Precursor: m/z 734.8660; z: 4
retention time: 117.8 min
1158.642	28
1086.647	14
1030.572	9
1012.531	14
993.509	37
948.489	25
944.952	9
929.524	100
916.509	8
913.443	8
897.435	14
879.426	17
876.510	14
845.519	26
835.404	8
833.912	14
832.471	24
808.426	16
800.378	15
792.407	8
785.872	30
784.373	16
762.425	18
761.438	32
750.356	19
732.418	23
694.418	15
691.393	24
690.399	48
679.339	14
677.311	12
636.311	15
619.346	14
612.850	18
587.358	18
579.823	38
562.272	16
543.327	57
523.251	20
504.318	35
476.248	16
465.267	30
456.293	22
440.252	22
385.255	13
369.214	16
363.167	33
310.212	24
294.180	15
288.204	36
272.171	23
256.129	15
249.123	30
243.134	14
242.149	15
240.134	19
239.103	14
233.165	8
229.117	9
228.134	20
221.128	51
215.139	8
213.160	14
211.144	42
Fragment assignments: none
ID: no peptide assigned

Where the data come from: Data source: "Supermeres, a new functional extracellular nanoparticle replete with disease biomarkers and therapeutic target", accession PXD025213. The sample derives from Homo sapiens. The peptides come from proteins digested with trypsin. Spectra from Q Exactive Plus, fragmentation method HCD.